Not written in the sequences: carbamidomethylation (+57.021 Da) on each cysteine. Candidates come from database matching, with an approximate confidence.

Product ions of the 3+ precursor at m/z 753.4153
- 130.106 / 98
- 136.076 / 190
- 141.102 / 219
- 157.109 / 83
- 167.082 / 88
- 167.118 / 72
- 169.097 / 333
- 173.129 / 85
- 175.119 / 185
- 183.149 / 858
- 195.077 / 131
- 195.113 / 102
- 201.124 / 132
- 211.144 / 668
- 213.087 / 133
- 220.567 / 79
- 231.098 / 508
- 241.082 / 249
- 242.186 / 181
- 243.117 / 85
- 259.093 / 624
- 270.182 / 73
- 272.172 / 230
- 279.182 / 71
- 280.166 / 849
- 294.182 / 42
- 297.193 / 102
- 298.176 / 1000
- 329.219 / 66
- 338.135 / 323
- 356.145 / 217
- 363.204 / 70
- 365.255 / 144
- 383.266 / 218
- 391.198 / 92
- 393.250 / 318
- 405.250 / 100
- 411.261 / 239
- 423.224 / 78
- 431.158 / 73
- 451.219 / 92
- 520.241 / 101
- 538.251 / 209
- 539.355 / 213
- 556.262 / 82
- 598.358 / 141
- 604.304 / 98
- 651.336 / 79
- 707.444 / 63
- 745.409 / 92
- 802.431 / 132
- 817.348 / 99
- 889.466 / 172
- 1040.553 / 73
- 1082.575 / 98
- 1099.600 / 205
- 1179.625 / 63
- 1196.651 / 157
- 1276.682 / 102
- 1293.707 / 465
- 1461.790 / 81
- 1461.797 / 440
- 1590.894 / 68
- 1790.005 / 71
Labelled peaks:
175.12  y1
272.17  y2
745.41  y6
802.43  y7
889.47  y8
1099.60  y10
1196.65  y11
1293.71  y12
1461.80  y14
1790.01  y17
259.09  b2
356.15  b3
556.26  b5
157.11  y1-H2O
1082.58  y10-NH3
1179.63  y11-NH3
1276.68  y12-NH3
241.08  b2-H2O
338.14  b3-H2O
451.22  b4-H2O
538.25  b5-H2O
651.34  b6-H2O
231.10  a2
280.17  int PLS-H2O
297.19  int KPA
298.18  int PLS
329.22  int SLK
363.20  int PAPP
405.25  int PPPI
411.26  int PLSL
539.36  int PLSLK
136.08  immonium Y
Putative peptide: EEPLSLKPAPPPISGPGYRPR, 0.99
Elemental formula: C103H164N28O29; Calculated monoisotopic mass: 2257.2219 Da; Mass error: +1.0 ppm; Cleavages seen: 13 of 20; Source protein: Fibrinogen beta chain (FGB, F6PH38); Residues: 58-78; Neutral mass: 2257.224 Da

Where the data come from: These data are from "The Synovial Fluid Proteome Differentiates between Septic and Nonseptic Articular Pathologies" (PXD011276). The sample was taken from Equus caballus. Experimental condition: material: synovial fluid; health: osteochondrosis; extract: ProteoMiner low-abundance protein enrichment, on-bead tryptic digest. Digestion: trypsin. Recorded on Q Exactive.